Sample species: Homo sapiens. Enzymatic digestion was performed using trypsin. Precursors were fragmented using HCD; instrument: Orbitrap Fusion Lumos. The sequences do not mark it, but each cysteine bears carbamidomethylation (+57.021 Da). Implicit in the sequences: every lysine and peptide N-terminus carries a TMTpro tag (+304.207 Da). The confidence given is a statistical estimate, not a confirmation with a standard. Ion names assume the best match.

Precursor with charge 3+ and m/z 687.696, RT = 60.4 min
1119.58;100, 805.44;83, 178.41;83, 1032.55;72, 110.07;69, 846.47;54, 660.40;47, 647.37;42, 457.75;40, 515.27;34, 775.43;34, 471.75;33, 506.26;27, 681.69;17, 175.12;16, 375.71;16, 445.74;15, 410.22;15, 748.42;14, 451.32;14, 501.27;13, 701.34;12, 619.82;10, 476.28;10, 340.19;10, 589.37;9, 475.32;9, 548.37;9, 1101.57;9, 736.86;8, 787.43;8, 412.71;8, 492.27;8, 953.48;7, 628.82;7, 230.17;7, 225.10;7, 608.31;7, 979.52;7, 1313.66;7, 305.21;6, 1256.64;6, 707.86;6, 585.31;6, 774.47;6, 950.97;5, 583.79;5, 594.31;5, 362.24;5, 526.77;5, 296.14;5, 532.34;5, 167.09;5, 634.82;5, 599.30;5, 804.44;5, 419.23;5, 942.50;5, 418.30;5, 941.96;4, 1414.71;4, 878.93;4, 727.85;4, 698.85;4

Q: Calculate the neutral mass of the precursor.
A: Result 2060.066 Da; calc: (m/z − 1.00728) × 3.

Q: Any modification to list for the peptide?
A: No.

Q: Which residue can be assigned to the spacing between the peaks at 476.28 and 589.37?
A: Between the peaks lies a gap of 113.09, matching leucine or isoleucine (L/I), for which the residue mass is 113.08.

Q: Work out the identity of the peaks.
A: 110.07 = imm H | 175.12 = y1 | 225.10 = internal HS | 296.14 = internal TGH | 305.21 = tag ion | 362.24 = b1 | 471.75 = b7^2 | 475.32 = b2 | 476.28 = y4 | 506.26 = b8-H2O^2 | 515.27 = b8^2 | 532.34 = b3 | 589.37 = y5 | 599.30 = b9-H2O^2 | 608.31 = b9^2 | 619.82 = y11-H2O^2 | 628.82 = y11^2 | 634.82 = b10-H2O^2 | 647.37 = b4 | 660.40 = y6 | 681.69 = prec-H2O^3 | 698.85 = y13-H2O^2 | 701.34 = b11^2 | 707.86 = y13^2 | 727.85 = b12-H2O^2 | 736.86 = b12^2 | 748.42 = b5 | 775.43 = y7 | 787.43 = b6-H2O | 805.44 = b6 | 846.47 = y8 | 942.50 = b7 | 1032.55 = y9 | 1101.57 = y10-H2O | 1119.58 = y10 | 1256.64 = y11 | 1313.66 = y12 | 1414.71 = y13

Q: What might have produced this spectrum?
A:
1. GLGDTGHSWADALSTIR, probability 0.99